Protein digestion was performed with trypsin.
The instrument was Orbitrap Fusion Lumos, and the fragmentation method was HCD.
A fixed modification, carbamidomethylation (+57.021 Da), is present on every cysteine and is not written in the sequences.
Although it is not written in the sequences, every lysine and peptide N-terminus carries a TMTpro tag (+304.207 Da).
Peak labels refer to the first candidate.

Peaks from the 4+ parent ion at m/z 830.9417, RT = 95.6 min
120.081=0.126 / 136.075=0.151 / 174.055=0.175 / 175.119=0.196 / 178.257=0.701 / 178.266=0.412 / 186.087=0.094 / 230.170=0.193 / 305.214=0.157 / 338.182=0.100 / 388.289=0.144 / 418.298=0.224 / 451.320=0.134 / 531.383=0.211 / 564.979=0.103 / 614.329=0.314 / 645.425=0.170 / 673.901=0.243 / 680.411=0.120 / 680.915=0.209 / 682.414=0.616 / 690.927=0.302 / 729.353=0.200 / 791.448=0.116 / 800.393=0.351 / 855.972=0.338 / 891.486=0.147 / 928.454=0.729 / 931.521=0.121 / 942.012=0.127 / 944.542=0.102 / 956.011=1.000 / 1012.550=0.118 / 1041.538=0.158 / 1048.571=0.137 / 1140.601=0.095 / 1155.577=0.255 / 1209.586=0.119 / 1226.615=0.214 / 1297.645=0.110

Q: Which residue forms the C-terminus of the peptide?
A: It is arginine (R).

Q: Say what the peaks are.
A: [(175.12, "y1"), (338.18, "y2"), (614.33, "y4"), (729.35, "y5"), (800.39, "y6"), (928.45, "y7"), (1041.54, "y8"), (1155.58, "y9"), (1226.62, "y10"), (1297.65, "y11"), (418.30, "b1"), (531.38, "b2"), (645.43, "b3"), (931.52, "b6"), (682.41, "b7²⁺"), (791.45, "b8²⁺"), (855.97, "b9²⁺"), (891.49, "b10²⁺"), (956.01, "b11²⁺"), (1012.55, "b12²⁺"), (1140.60, "b15²⁺"), (1209.59, "y10-NH3"), (673.90, "b7-NH3²⁺"), (186.09, "internal-AN"), (136.08, "imm. Y"), (305.21, "whole tag")]

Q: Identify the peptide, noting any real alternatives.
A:
* LLNNGDKW(+31.99)EAEIAANIQADYLYR	90%

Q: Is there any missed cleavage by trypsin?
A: Yes, 1: after K7.

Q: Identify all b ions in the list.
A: b1, b2, b3, b6, b7, b8, b9, b10, b11, b12 and b15.

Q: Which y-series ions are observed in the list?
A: y1, y2, y4, y5, y6, y7, y8, y9, y10 and y11.

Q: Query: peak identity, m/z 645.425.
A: Peak at m/z 645.425, assigned b3: the first 3 residues (LLN), charge 1+.